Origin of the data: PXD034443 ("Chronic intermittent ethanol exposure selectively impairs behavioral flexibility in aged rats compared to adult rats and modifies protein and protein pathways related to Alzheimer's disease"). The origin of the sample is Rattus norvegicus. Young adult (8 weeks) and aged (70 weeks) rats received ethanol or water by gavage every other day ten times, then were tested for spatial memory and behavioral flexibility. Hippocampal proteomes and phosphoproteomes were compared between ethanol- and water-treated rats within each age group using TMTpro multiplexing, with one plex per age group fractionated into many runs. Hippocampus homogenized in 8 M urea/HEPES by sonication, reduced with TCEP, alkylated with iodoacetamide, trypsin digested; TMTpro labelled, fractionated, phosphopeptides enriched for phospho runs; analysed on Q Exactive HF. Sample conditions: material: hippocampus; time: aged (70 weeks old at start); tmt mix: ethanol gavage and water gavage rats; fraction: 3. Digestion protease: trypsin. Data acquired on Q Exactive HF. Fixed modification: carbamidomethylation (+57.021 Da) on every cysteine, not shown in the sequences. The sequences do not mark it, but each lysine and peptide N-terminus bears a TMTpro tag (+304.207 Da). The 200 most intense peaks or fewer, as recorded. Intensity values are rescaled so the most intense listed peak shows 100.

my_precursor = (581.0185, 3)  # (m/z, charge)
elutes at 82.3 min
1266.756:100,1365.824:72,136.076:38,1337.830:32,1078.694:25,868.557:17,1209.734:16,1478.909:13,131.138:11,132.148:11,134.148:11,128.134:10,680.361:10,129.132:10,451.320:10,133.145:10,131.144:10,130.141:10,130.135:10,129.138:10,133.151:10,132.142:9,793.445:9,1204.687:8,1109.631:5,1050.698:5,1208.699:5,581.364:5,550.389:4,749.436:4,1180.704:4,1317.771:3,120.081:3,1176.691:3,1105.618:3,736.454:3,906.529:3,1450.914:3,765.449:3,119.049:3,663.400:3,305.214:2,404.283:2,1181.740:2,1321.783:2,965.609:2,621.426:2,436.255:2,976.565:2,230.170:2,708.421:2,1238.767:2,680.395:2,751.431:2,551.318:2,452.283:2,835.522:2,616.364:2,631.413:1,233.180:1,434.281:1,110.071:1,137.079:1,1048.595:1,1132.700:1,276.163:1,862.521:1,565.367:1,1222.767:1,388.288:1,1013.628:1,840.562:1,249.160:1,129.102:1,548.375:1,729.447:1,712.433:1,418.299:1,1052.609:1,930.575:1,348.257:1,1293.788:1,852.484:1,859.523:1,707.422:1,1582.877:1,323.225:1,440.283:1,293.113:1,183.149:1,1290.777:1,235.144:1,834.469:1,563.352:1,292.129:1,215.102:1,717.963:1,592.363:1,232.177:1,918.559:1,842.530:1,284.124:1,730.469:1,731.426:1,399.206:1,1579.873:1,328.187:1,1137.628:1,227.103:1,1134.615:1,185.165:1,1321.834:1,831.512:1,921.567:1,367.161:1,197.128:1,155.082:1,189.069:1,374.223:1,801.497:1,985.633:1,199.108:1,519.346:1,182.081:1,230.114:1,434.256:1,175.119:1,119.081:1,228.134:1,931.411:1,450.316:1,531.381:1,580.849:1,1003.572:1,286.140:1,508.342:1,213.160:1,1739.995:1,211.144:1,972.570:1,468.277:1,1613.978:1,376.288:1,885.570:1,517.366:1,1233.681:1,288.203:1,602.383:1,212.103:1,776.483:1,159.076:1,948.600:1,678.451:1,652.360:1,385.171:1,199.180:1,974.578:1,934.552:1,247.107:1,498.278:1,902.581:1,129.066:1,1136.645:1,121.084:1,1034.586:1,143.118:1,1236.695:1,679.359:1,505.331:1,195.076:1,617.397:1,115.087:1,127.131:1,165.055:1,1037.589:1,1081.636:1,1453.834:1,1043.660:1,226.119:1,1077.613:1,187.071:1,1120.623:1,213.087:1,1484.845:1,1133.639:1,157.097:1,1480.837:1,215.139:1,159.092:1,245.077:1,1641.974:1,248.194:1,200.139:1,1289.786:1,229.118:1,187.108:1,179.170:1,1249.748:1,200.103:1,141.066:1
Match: VM(ox)EIIVDAVK, 0.90
Formula: C66[13C]14H139N13[15N]4O22S | Calculated monoisotopic mass: 1740.0352 Da | Error: -0.9 ppm | Matched intensity: 28% | Bond coverage: 9 of 9 | Protein: ribonucleoside-diphosphate reductase (Rrm2b, D4ADQ1) | Residues: 251-260 | Taxon: Rattus norvegicus | Precursor neutral mass: 1740.034 Da | Order taken from the database: none
Assigned peaks: 127.131 reporter ion | 128.134 reporter ion | 129.132 reporter ion | 129.138 reporter ion | 130.135 reporter ion | 130.141 reporter ion | 131.138 reporter ion | 131.144 reporter ion | 132.142 reporter ion | 132.148 reporter ion | 133.145 reporter ion | 133.151 reporter ion | 134.148 reporter ion | 305.214 intact tag | 376.288 a1 | 404.283 b1 | 451.320 y1 | 550.389 y2 | 551.318 b2 | 616.364 b3-CH4SO | 621.426 y3 | 652.360 a3 | 680.361 b3 | 729.447 b4-CH4SO | 736.454 y4 | 765.449 a4 | 793.445 b4 | 835.522 y5 | 842.530 b5-CH4SO | 906.529 b5 | 948.600 y6 | 1120.623 b7